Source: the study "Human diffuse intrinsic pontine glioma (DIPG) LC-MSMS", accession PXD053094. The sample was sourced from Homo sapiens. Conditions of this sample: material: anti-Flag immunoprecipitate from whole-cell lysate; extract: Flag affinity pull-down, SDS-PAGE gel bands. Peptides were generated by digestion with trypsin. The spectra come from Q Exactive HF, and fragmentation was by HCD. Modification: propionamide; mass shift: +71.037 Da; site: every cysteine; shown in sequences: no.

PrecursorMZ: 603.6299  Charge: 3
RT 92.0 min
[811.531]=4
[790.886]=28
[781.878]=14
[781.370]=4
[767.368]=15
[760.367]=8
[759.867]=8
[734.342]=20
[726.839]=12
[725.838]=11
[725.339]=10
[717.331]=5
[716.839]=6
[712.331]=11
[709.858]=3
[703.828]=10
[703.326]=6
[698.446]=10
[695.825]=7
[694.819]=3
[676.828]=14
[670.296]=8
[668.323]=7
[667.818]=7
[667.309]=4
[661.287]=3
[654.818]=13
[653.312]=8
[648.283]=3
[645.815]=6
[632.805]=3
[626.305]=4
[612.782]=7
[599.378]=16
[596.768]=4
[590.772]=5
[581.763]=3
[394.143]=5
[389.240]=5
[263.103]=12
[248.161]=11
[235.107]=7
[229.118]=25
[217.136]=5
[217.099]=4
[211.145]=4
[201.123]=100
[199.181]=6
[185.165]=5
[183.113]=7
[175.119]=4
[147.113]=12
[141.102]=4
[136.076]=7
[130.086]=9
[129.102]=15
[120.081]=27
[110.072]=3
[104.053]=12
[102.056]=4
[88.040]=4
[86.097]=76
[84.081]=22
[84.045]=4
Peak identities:
imm. K-17: 84.081
imm. L/I: 86.097
a1: 88.040
imm. H: 110.072
y1-18: 129.102
y1-17: 130.086
imm. Y: 136.076
y1: 147.113
a2: 201.123
int(LP): 211.145
b2: 229.118
y2: 248.161
y10^2: 626.305
y11-18^2: 667.818
y11-17^2: 668.323
y11^2: 676.828
y12-18^2: 725.339
y12-17^2: 725.838
y12^2: 734.342
b13^2: 781.370
y13-18^2: 781.878
y13^2: 790.886
Possible sequences:
- DLLDTVLPHLYNETK plus a calcium ion in place of two protons (+37.947 Da), site not determined, 0.40